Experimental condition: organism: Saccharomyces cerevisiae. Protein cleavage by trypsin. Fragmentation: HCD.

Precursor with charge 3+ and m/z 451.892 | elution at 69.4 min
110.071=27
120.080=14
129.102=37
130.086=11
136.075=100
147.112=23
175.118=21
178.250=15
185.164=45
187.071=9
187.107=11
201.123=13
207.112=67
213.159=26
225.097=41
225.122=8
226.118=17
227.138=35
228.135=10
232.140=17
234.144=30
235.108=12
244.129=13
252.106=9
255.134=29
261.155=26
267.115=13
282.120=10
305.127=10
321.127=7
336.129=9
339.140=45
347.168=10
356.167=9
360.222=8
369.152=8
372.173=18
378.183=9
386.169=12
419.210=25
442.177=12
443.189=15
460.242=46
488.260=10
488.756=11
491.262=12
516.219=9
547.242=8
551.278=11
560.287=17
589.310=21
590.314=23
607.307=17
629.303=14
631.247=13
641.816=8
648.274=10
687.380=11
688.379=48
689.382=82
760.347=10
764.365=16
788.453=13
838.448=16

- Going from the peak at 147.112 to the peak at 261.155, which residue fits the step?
  The residue matching the gap of 114.043 is asparagine (N), residue mass 114.043.

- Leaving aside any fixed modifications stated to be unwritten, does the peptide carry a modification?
  No modifications to list.

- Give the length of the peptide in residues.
  Its length is 12 residues.

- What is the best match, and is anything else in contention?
  AYSGHSFIMVNK
Confidence: 0.99
Runners-up: none

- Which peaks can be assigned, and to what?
  147.112 = y1+; 261.155 = y2+; 360.222 = y3+; 491.262 = y4+; 838.448 = y7+; 488.260 = y8++; 560.287 = y10++; 641.816 = y11++; 235.108 = b2+; 516.219 = b5+; 129.102 = y1-H2O+; 130.086 = y1-NH3+; 244.129 = y2-NH3+; 551.278 = y10-H2O++; 207.112 = a2+; 282.120 = internal-SGH; 369.152 = internal-SGHS; 110.071 = imm. H; 120.080 = imm. F; 136.075 = imm. Y